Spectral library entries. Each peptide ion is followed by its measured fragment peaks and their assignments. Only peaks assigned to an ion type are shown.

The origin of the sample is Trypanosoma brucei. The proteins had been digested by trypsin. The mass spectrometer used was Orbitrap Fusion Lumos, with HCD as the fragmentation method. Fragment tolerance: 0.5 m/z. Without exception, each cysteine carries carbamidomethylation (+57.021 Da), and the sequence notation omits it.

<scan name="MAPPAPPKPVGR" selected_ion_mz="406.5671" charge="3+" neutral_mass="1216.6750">
<mzs>157.1 175.2 203.2 232.1 327.3 331.2 375.9 411.4 428.3 429.3 508.5 556.4 653.5 654.4 750.6 751.6 821.6 918.6 919.6</mzs>
<intensities>102 654 96 110 187 148 1000 146 651 145 110 93 401 143 301 124 105 214 126</intensities>
<assignment>"y1-H2O" "y1" "b2" "y2" "y6^2+" "y3" "y7^2+" "y8^2+ or y4-NH3" "y4" "y4 M+1" "y10^2+" "y5" "y6" "y6 M+1" "y7" "y7 M+1" "y8" "y9" "y9 M+1"</assignment>
</scan>
Probability correct: 0.99

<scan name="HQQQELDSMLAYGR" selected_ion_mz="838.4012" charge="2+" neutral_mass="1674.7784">
<mzs>175.1 232.2 248.1 249.1 266.1 376.2 378.3 394.2 466.3 522.3 579.4 651.3 692.5 710.5 761.0 797.5 798.5 829.7 912.5 913.5 1025.6 1026.6 1154.7 1155.6 1265.7 1282.7 1283.7 1392.7 1393.8 1394.7 1410.8 1411.8 1521.8 1538.9 1539.8</mzs>
<intensities>296 202 247 739 998 422 151 193 243 171 189 150 202 156 191 885 376 296 407 235 413 331 408 238 179 535 405 246 502 373 1000 739 200 320 283</intensities>
<assignment>"y1" "y2" "b2-H2O" "b2-NH3" "b2" "b3-H2O" "y3-NH3" "b3" "y4" "b4" "y5" "b5" "y6-H2O" "y6" "y13-H2O^2+" "y7" "y7 M+1" "p-H2O^2+" "y8" "y8 M+1" "y9" "y9 M+1" "y10" "y10 M+1" "y11-NH3" "y11" "y11 M+1" "y12-H2O" "y12-NH3" "y12-NH3 M+1" "y12" "y12 M+1" "y13-NH3" "y13" "y13 M+1"</assignment>
</scan>
Probability correct: 0.99

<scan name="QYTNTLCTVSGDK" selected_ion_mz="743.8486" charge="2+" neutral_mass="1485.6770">
<mzs>129.1 136.1 147.1 244.1 264.2 274.2 292.2 319.2 376.2 406.3 505.3 507.4 590.4 591.4 606.4 734.8 766.4 767.4 863.5 879.5 880.5 980.6 1094.6 1195.7 1196.6</mzs>
<intensities>501 1000 321 220 566 426 189 284 192 846 335 291 258 271 423 387 742 224 284 511 211 308 297 528 254</intensities>
<assignment>"y1-H2O" "imm Y" "y1" "y2-H2O" "a2" "b2-H2O" "b2" "y3" "b3-NH3" "y4" "y5" "b4" "b5-H2O" "b5-NH3" "y6" "p-H2O^2+" "y7" "y7 M+1" "b7-H2O" "y8" "y8 M+1" "y9" "y10" "y11" "y11 M+1"</assignment>
</scan>
Probability correct: 0.99

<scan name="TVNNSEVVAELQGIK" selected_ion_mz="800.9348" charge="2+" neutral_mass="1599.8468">
<mzs>147.1 173.1 183.1 427.3 429.2 445.3 558.4 627.3 758.5 857.6 956.6 1085.7 1172.8</mzs>
<intensities>354 1000 606 327 381 321 317 358 677 759 602 344 406</intensities>
<assignment>"y1" "a2" "b2-H2O" "y4-H2O" "b4" "y4" "y5" "b6-H2O" "y7" "y8" "y9" "y10" "y11"</assignment>
</scan>
Probability correct: 0.99